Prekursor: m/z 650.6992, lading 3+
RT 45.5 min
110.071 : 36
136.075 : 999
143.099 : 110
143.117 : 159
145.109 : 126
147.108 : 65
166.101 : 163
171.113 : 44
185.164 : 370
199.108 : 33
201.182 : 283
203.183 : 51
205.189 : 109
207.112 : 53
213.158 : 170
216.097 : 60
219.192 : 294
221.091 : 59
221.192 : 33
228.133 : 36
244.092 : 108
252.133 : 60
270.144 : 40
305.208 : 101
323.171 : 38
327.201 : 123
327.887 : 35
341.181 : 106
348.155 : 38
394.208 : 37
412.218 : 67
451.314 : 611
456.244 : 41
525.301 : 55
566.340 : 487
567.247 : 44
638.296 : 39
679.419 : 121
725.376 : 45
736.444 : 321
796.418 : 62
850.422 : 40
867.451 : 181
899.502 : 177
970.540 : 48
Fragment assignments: 451.314 y1; 566.340 y2; 679.419 y3; 736.444 y4; 899.502 y5; 970.540 y6; 213.158 b2; 327.201 b3; 456.244 b4; 725.376 b7; 796.418 b8; 867.451 b9; 850.422 b9-NH3; 185.164 a2; 143.117 int GL-CO; 171.113 int GL; 199.108 int PT; 216.097 int NE-CO; 221.091 int YG; 228.133 int IN; 244.092 int NE; 252.133 int PTA-H2O; 270.144 int PTA; 341.181 int PTAA; 412.218 int PTAAA; 525.301 int PTAAAL; 136.075 imm. Y; 305.208 intact tag
ID: VINEPTAAALAYGLDK(itraq8) - 99%
Modifications: an iTRAQ 8-plex tag on K16; Calculated mass: 1949.0776 Da; Error: -1.0 ppm; Bonds covered: 12 of 15; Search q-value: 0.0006; Order not shown by the fragments: V1-I2, P5-A7

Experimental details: Proteins were subjected to digestion with trypsin. Spectra from Q Exactive.